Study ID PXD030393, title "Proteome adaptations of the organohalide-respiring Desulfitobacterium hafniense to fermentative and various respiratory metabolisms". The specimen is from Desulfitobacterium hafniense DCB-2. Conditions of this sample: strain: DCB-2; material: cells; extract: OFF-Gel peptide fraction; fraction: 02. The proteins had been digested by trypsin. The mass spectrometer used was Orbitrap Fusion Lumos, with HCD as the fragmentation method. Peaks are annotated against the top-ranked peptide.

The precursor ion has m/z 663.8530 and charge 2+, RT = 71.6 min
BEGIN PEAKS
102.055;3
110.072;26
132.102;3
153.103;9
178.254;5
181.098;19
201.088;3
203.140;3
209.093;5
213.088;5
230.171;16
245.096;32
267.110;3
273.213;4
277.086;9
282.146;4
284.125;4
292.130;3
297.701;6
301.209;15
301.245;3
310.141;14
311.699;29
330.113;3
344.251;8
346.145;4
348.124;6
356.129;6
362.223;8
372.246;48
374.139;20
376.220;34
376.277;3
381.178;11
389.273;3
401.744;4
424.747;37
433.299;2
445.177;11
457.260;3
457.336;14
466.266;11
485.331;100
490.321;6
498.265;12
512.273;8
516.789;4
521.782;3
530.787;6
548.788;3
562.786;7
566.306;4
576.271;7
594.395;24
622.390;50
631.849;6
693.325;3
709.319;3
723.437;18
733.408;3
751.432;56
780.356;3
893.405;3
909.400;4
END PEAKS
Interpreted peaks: 102.055 -> immonium E; 110.072 -> immonium H; 132.102 -> y1; 201.088 -> EA internal; 203.140 -> y2; 230.171 -> whole tag; 245.096 -> PM[Oxidation] internal; 267.110 -> HE internal; 273.213 -> a1; 277.086 -> M[Oxidation]E internal; 301.209 -> b1; 330.113 -> M[Oxidation]EA-H2O internal; 344.251 -> a2; 348.124 -> M[Oxidation]EA internal; 356.129 -> EPM[Oxidation]-H2O internal; 372.246 -> b2; 374.139 -> EPM[Oxidation] internal; 376.220 -> b5++; 424.747 -> b6++; 445.177 -> PM[Oxidation]EA internal; 457.336 -> a3; 485.331 -> b3; 498.265 -> b7++; 512.273 -> y5-CH4SO; 562.786 -> b8++; 576.271 -> y5; 594.395 -> a4; 622.390 -> b4; 631.849 -> p-CH4SO++; 723.437 -> a5; 751.432 -> b5
Possible identities:
1) [TMT6plex]-AALHEPM[Oxidation]EAL | 98%
Modified residues: a TMT 6/10/11-plex tag on the N-terminus and oxidation on M7; Intensity explained: 75%; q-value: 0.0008; Precursor neutral mass: 1325.691 Da; Specificity: one end was not made by the enzyme; Order not fixed by the main ion series: none